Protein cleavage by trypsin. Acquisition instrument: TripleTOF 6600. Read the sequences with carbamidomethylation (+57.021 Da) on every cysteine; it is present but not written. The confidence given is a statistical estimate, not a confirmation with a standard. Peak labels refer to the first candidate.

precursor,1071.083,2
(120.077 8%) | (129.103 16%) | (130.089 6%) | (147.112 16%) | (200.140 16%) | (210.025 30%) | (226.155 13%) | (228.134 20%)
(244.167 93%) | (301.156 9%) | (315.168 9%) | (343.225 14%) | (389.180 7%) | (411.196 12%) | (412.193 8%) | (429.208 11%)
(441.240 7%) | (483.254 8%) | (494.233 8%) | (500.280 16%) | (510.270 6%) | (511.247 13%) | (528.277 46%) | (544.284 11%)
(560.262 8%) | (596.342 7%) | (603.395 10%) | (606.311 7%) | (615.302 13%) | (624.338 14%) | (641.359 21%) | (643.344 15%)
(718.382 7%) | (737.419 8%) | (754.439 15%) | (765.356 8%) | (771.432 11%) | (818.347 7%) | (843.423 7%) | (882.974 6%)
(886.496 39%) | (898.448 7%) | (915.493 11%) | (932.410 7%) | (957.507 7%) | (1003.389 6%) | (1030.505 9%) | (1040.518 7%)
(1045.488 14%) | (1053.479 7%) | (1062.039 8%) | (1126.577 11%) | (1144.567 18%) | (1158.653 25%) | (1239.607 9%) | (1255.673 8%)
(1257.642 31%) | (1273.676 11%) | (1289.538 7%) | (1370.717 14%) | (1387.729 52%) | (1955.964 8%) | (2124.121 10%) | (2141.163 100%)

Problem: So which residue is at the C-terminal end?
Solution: Lysine (K).

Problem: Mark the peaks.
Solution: 129.10 = y1-H2O, 147.11 = y1, 200.14 = a2, 226.16 = y2-H2O, 228.13 = b2, 244.17 = y2, 315.17 = b3, 411.20 = b4-H2O, 429.21 = b4, 500.28 = a5, 510.27 = b5-H2O, 511.25 = b5-NH3, 528.28 = b5, 603.40 = y5, 624.34 = b6-NH3, 641.36 = b6, 643.34 = int. PADFLV, 737.42 = b7-NH3, 754.44 = b7, 771.43 = y7-H2O, 843.42 = b16(2+), 886.50 = y8, 957.51 = y18(2+), 1040.52 = b10, 1158.65 = y11, 1255.67 = b12, 1273.68 = y12, 1370.72 = y13-NH3, 1387.73 = y13, 2141.16 = prec

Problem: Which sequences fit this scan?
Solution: NLSNVILNDGSKPADFLVPK
Confidence: 99%

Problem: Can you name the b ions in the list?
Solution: b2, b3, b4, b5, b6, b7, b10, b12 and b16.

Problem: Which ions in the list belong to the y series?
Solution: y1, y2, y5, y8, y11, y12, y13 and y18.